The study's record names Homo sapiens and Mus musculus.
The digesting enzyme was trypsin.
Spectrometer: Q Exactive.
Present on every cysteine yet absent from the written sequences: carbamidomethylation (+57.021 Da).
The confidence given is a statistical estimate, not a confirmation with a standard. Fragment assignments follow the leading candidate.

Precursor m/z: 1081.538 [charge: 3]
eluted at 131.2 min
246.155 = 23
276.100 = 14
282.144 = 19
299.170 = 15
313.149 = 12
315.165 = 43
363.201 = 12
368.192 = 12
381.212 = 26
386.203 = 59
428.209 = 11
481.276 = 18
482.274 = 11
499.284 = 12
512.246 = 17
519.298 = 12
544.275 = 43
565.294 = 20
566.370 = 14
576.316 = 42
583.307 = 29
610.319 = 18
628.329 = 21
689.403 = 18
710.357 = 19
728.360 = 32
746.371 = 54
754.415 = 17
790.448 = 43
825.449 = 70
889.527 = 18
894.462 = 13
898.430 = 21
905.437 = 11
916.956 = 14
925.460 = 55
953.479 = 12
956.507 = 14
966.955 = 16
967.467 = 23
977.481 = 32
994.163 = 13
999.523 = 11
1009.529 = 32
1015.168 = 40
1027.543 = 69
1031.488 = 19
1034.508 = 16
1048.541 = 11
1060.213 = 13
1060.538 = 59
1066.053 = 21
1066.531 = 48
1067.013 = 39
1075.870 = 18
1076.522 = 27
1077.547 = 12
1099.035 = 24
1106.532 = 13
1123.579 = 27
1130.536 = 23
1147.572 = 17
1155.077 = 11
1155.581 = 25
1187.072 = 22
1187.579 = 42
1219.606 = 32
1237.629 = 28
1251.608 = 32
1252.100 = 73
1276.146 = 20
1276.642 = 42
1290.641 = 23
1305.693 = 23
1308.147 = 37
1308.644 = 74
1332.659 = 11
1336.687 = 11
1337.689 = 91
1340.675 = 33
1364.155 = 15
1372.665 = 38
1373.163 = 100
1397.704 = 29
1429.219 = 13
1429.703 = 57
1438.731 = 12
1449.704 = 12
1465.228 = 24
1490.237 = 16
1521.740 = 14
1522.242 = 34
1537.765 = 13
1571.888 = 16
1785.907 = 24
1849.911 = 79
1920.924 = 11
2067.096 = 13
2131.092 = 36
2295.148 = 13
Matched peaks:
* 246.155 = y2 +AR
* 977.481 = y9
* 1106.532 = y10 +E
* 1219.606 = y11 +L
* 610.319 = y11^2+
* 1290.641 = y12 +A
* 898.430 = y16^2+
* 966.955 = y17^2+ +H
* 1130.536 = y20^2+ +QAQ
* 1187.072 = y21^2+ +L
* 1251.608 = y22^2+ +E
* 1308.147 = y23^2+ +I
* 1372.665 = y24^2+ +E
* 1429.219 = y25^2+ +L
* 1521.740 = y27^2+ +NA
* 315.165 = b3 +TVN
* 386.203 = b4 +A
* 499.284 = b5 +L
* 628.329 = b6 +E
* 1155.077 = y21-CH4SO^2+
* 1276.146 = y23-CH4SO^2+
* 1364.155 = y24-NH3^2+
* 368.192 = b4-H2O
* 481.276 = b5-H2O
* 1060.538 = b19-NH3^2+
* 1490.237 = b27-H2O^2+
* 1075.870 = prec-NH3^3+
* 299.170 = int NAL
* 1155.581 = y21-CH4SO^2+ isotope
* 1187.579 = y21^2+ isotope
* 1252.100 = y22^2+ isotope
* 1276.642 = y23-CH4SO^2+ isotope
* 1308.644 = y23^2+ isotope
* 1373.163 = y24^2+ isotope
* 1522.242 = y27^2+ isotope
Top candidate: TVNALEIELQAQHSM[Oxidation]RDALESTLAETEAR [near certain]
Mods: oxidation on M15
Molecular formula: C134H224N40O51S
Intensity explained: 39%
Bonds covered: 15 of 28
Species: Homo sapiens
Stretches of unproven order: T1-V2, Q10-Q12, S14-D17, S21-E27, A28-R29